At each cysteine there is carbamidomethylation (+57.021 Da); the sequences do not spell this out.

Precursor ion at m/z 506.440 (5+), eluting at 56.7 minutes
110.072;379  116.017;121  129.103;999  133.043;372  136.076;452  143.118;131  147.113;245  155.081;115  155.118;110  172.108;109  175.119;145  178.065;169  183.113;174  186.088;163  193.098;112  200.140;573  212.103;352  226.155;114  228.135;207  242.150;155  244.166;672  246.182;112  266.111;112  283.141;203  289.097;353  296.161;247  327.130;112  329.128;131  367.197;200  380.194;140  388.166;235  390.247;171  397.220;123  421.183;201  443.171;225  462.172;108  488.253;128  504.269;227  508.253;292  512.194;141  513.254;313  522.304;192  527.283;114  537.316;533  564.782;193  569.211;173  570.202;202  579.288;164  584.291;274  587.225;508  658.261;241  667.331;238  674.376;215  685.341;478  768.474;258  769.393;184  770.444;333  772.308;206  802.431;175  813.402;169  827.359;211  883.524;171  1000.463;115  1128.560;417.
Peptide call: NPACSGANICQVKPNDQHFSRK [highly likely]
Chemical formula: C104H166N36O34S2
Cleavages seen: 12 of 21
Protein: Cation-independent mannose-6-phosphate receptor (IGF2R, P11717)
Position in protein: 2185-2206
Precursor neutral mass: 2527.164 Da
Peak labels:
| m/z | ion |
|---|---|
| 110.072 | immonium H |
| 129.103 | y1-H2O |
| 133.043 | immonium C(cam) |
| 147.113 | y1 |
| 212.103 | b2 |
| 266.111 | b3-NH3 |
| 283.141 | b3 |
| 327.130 | int(PND) |
| 329.128 | int(PAC) |
| 388.166 | int(NIC) |
| 390.247 | y3 |
| 443.171 | b4 |
| 512.194 | b5-H2O |
| 537.316 | y4 |
| 564.782 | y9++ |
| 569.211 | b6-H2O |
| 570.202 | b6-NH3 |
| 587.225 | b6 |
| 658.261 | b7 |
| 674.376 | y5 |
| 772.308 | b8 |
| 802.431 | y6 |
| 813.402 | y13-H2O++ |
| 1128.560 | y9 |

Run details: The biological source of the sample is Homo sapiens. The sample: strain: HEK293T; material: cells; method: Q Exactive, data-dependent MS/MS. Proteolytic enzyme: trypsin. Method used for fragmentation: HCD.